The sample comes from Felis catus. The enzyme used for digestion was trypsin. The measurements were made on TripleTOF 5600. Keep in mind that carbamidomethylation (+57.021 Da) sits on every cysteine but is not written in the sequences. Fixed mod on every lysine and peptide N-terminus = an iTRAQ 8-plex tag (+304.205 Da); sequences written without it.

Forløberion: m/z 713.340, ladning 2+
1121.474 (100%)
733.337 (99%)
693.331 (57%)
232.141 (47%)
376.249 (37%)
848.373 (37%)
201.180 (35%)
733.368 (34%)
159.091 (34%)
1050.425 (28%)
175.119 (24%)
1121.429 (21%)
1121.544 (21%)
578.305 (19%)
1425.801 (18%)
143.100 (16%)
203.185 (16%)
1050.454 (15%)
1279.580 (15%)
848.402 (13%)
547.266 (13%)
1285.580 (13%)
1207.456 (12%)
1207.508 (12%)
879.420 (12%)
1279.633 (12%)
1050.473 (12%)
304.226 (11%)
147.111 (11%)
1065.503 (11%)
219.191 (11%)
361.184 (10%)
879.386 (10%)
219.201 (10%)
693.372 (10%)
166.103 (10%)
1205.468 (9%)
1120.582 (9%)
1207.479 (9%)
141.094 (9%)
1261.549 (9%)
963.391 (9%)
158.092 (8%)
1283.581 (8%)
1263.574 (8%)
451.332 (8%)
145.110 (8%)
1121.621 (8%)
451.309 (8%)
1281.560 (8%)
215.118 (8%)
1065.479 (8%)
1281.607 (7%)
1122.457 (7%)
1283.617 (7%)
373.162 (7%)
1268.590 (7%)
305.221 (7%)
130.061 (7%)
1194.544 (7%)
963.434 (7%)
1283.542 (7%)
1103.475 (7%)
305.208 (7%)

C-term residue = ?
Arginine, R.

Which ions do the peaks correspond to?
158.092: y1-NH3
159.091: Imm-W
175.119: y1
232.141: y2
361.184: y3
376.249: b1
547.266: y4
578.305: b3
693.331: b4
733.337: y5
848.373: y6
879.420: b5
963.391: y7
1050.425: y8
1065.503: b6
1194.544: b7

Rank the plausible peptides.
  ASDDWWEGR, probability 0.99

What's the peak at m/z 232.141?
Ion y2 is the peak at m/z 232.141: the last 2 residues (GR), charge 1+.

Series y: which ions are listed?
y1, y2, y3, y4, y5, y6, y7 and y8.

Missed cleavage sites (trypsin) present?
Count: 0.

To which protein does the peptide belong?
SLIT-ROBO Rho GTPase activating protein 2 (SRGAP2, A0ABI7ZH79), residues 761 to 769.